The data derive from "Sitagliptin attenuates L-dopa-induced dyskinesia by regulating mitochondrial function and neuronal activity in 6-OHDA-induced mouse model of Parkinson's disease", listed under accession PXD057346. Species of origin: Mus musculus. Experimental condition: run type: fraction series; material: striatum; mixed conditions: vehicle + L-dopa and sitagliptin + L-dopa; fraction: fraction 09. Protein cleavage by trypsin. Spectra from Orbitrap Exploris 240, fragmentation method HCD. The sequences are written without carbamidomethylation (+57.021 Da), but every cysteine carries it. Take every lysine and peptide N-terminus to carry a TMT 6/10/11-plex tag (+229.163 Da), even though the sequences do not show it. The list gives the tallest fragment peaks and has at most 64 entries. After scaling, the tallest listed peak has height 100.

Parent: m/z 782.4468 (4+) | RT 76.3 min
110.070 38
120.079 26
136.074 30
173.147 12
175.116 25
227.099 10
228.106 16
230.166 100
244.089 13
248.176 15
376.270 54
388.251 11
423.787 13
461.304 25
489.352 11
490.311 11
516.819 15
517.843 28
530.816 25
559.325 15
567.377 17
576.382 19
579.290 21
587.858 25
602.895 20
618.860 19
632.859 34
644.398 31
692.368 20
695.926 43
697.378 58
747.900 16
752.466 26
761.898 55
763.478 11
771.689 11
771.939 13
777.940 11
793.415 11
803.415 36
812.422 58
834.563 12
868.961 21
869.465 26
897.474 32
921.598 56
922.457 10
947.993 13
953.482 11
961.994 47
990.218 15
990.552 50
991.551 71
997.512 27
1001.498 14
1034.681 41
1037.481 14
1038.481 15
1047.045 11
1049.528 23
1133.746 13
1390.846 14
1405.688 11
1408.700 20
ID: TSKVGEGFEETLGEAVISTKK
Probability: 50%
Also possible: TSKVGEGFEETLGEAVLSTKK [50%]
I/L variants: identical fragment masses.
Observed mass: 3125.758 Da
Fragment matches under the best match:
y1 +K	376.27
y3 +TK	834.56
y4 +S	921.60
y4²⁺	461.30
y5 +I	1034.68
y5²⁺	517.84
y6 +V	1133.75
y6²⁺	567.38
y7²⁺ +A	602.90
y9 +GE	1390.85
y9²⁺	695.93
y10²⁺ +L	752.47
b3²⁺ +TSK	388.25
b6²⁺ +VGE	530.82
b7²⁺ +G	559.33
b8²⁺ +F	632.86
b9²⁺ +E	697.38
b10²⁺ +E	761.90
b11²⁺ +T	812.42
b12²⁺ +L	868.96
b13²⁺ +G	897.47
b14²⁺ +E	961.99
b15²⁺ +A	997.51
b16²⁺ +V	1047.05
b11-H2O²⁺	803.42
b14-NH3²⁺	953.48
prec-H2O⁴⁺	777.94
int(GEG)	244.09
immonium F	120.08
cleaved tag	230.17
b12²⁺ iso1	869.47